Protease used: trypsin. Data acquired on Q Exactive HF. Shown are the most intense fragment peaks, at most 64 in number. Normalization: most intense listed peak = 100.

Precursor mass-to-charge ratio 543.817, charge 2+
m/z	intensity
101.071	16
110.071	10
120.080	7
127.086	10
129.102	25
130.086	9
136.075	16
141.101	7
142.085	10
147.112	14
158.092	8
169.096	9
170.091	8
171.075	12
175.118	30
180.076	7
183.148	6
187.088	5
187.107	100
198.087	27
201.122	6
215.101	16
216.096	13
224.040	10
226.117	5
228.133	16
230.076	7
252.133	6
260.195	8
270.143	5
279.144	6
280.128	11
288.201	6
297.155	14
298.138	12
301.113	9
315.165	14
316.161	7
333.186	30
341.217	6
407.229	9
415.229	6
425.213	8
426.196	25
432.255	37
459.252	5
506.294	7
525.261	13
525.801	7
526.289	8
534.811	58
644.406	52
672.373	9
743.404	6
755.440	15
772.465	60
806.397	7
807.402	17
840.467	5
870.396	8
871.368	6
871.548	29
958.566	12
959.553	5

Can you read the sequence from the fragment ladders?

The precursor m/z of 543.817 at charge 2+ translates to a neutral mass of 1085.619 Da.

With water plus a proton (19.018) as the starting point, the y ladder from the C-terminus reads:
y1 175.118: +156.100 = R
y3 333.186: +158.068 = a gap that may be A + S, or G + T (this step gives no order)
y4 432.255: +99.069 = V
y6 644.406: +212.151 = a gap that may be L/I + V (this step gives no order)
y7 772.465: +128.059 = Q
y9 958.566: +186.101 = a gap that may be S + V (this step gives no order)
From the last y ion to the whole peptide (MH+): 128.06 = Q

The b ions, taken from the N-terminus, build up from a proton (1.007):
b2 216.096: +215.089 = a gap that may be N + T, or Q + S (this step gives no order)
b3 315.165: +99.069 = V

b 216.096 plus y 958.566 differs from the neutral mass plus two protons by 87.03 = S

Sequence with mass gaps: QSVQ[212.151 Da]V[158.068 Da]R.

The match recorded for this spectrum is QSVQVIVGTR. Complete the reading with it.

VI weighs 212.152, for the gap of 212.151.
GT weighs 158.069, for the gap of 158.068.
Its calculated mass is 1085.619 Da, and the precursor gives 1085.619.

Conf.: 0.99
Fragment matches:
101.071 → a(1)
158.092 → y(1)-NH3
169.096 → int. SV-H2O
175.118 → y(1)
187.107 → int. SV
198.087 → b(2)-H2O
216.096 → b(2)
228.133 → int. VQ
297.155 → b(3)-H2O
298.138 → b(3)-NH3
315.165 → b(3)
316.161 → y(3)-NH3
333.186 → y(3)
341.217 → int. QVI
415.229 → y(4)-NH3
425.213 → b(4)-H2O
426.196 → b(4)-NH3
432.255 → y(4)
525.261 → b(5)-NH3
534.811 → parent-H2O 2+
644.406 → y(6)
755.440 → y(7)-NH3
772.465 → y(7)
958.566 → y(9)